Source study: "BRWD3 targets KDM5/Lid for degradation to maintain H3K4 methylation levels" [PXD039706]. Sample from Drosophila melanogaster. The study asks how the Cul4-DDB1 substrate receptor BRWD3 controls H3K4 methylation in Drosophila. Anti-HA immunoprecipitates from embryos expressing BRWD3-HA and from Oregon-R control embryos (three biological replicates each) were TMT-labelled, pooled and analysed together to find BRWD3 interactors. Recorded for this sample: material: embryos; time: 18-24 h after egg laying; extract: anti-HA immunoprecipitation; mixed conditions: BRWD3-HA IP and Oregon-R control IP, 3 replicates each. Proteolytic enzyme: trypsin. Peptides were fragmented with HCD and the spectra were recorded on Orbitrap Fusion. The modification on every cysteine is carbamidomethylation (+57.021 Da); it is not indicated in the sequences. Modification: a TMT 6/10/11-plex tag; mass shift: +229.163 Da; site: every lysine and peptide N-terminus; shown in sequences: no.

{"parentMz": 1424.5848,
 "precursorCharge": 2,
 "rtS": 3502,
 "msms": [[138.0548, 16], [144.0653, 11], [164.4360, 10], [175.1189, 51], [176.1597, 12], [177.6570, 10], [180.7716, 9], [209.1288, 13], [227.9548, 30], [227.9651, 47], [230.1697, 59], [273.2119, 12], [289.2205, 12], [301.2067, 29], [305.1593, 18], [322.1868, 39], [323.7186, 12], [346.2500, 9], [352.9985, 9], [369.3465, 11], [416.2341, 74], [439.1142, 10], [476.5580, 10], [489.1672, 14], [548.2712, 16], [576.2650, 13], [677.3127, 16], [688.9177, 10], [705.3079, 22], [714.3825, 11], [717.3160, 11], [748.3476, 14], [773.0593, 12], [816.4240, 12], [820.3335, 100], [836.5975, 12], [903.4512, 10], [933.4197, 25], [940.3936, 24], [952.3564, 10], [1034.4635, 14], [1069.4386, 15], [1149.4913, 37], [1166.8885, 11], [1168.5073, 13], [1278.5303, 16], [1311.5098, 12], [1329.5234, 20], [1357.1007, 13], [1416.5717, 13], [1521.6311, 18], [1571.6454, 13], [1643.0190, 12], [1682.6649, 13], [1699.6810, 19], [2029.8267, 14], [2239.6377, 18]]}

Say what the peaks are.
175.1189 -> y1 | 230.1697 -> tag ion | 273.2119 -> a1 | 301.2067 -> b1 | 305.1593 -> y2-NH3 | 322.1868 -> y2 | 416.2341 -> b2 | 548.2712 -> a3 | 576.2650 -> b3 | 677.3127 -> a4 | 705.3079 -> b4 | 820.3335 -> b5 | 933.4197 -> b6 | 940.3936 -> y7 | 1034.4635 -> b7 | 1069.4386 -> y8 | 1149.4913 -> b8 | 1168.5073 -> y9 | 1278.5303 -> b9 | 1311.5098 -> y10-NH3 | 1682.6649 -> y13-NH3 | 1699.6810 -> y13

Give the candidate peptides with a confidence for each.
ADCEDLTDEQNCVECQSNEFR
How sure: 0.99
Alternative assignments: -

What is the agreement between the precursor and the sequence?
With a calculated m/z of 1424.5865, the error comes to -1.2 ppm.